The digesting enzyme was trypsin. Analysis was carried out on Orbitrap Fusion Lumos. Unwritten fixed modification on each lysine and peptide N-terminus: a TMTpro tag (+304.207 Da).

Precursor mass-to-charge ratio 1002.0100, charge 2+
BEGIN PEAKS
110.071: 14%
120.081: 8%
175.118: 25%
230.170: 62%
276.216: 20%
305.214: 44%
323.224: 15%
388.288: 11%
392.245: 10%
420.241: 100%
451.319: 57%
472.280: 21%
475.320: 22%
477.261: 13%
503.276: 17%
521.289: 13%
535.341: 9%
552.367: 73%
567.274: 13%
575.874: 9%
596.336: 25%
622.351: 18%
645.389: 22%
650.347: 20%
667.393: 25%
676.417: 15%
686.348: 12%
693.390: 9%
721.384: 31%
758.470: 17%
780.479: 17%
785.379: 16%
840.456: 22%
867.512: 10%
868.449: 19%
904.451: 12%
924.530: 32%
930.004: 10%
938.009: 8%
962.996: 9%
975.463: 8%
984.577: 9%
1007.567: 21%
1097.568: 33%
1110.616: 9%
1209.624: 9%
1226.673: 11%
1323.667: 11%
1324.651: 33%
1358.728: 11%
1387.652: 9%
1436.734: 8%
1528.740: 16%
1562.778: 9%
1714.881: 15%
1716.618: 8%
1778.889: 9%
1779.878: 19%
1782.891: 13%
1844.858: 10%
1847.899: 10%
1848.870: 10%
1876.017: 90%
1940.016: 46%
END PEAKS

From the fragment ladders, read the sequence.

The precursor has m/z 1002.0100 and charge 2+, which gives a neutral mass of 2002.005 Da.

y series, read from the C-terminus, beginning at water plus a proton (19.018):
y1 451.319: +432.301 = K(+304.21)
y2 552.367: +101.048 = T
y3 667.393: +115.026 = D
y4 780.479: +113.086 = L/I
y5 867.512: +87.033 = S
y6 924.530: +57.018 = G
y? 1436.734: +512.204 = a gap that this step does not resolve
Delta mass, final y ion to intact peptide (MH+): 566.28 = a gap, perhaps D + M(+15.99), or M + M, after taking off the terminal +304.21

Start at 1.007 (a proton) and follow the b series from the N-terminus:
b1 420.241: +419.234 = D with the terminal +304.21
b2 567.274: +147.033 = M(+15.99)
b4 785.379: +218.105 = a gap, perhaps A + F

Given the precursor mass, the b ion at 785.379 and the y ion at 924.530 break bonds that are 294.11 apart: a gap, perhaps F + M(+15.99), or M + Y

Putting the steps together: DM[Oxidation]{218.105}{294.11}GSLDTK. This is not a full sequence. L is written for L/I.

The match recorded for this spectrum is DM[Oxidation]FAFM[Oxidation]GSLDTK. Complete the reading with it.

218.105 = FA (calculated 218.106)
294.11 = FM[Oxidation] (calculated 294.104)
Total: 2002.004 Da calculated, 2002.005 Da from the precursor.

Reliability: 99%
Fragment assignments: immonium F (120.081) | tag ion (305.214) | a1 (392.245) | b1 (420.241) | y1 (451.319) | b2-CH4SO (503.276) | y2-NH3 (535.341) | y2 (552.367) | b2 (567.274) | b3-CH4SO (650.347) | y3 (667.393) | a3 (686.348) | b4-CH4SO (721.384) | y4 (780.479) | b4 (785.379) | y5 (867.512) | b5-CH4SO (868.449) | y6 (924.530) | y7-CH4SO (1007.567) | b10-CH4SO (1387.652) | y10 (1436.734)